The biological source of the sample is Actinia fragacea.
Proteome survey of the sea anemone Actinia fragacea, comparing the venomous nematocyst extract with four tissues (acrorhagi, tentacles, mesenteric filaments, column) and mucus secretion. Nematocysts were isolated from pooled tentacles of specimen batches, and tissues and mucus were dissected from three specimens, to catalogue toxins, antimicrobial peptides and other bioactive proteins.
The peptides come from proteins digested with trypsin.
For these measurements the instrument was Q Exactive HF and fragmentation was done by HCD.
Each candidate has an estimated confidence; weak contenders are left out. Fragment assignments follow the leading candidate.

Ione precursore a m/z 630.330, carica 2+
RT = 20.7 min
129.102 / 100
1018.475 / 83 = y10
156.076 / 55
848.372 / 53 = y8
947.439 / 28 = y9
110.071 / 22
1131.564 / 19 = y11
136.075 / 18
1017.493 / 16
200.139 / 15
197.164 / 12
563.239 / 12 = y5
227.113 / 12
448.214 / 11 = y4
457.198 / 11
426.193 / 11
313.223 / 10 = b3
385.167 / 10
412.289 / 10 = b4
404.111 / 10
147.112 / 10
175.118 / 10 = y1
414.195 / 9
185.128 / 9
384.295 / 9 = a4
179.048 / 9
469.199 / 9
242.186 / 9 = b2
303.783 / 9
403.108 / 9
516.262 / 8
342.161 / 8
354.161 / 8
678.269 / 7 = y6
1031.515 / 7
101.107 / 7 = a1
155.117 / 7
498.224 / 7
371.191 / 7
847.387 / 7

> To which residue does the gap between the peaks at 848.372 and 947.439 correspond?
The observed gap, 99.067, agrees with the residue mass of valine (V), 99.068.

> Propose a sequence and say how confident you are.
KIAVGIDN(+0.98)ESGR
Assignment confidence: 0.98
Other possibilities: n/a

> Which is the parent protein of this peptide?
DELTA-actitoxin-Afr1e (A0A515MEM9), residues 32 to 43.

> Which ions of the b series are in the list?
b2, b3 and b4.

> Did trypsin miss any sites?
1 in total, after K1.